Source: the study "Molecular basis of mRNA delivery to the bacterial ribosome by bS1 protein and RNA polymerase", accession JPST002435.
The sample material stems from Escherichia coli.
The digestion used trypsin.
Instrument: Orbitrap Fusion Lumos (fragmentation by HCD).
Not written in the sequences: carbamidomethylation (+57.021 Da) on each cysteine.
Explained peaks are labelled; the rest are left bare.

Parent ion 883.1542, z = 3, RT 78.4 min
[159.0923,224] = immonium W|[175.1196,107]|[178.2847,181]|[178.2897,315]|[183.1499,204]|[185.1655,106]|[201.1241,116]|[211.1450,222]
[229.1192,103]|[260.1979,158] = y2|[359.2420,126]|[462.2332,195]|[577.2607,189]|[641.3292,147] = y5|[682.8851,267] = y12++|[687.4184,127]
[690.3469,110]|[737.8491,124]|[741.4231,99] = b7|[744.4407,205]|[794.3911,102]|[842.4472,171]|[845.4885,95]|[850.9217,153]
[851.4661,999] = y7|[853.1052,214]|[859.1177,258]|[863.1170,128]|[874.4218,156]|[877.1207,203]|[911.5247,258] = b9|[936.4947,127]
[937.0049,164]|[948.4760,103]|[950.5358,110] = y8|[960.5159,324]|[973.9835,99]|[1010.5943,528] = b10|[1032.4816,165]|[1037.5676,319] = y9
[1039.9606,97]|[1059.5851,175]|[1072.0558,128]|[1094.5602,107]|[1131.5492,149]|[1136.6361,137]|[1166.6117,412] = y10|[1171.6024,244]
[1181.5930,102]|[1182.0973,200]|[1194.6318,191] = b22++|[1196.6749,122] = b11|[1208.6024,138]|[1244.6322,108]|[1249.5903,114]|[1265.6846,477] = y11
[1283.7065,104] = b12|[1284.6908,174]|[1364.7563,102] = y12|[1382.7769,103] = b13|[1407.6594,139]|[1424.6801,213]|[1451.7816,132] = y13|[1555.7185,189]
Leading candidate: KAIIEDAGLVWSVVESVPIHEDIK - near certain, 99%
Modified residues: none | Elemental formula: C121H195N29O37 | Theoretical neutral mass: 2646.4269 Da | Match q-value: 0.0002 | Protein: Mannonate dehydratase (uxuA, P24215) | Precursor neutral mass: 2646.441 Da | Order taken from the database: K1-A7, G8-L9, P18-I19, H20-D22, I23-K24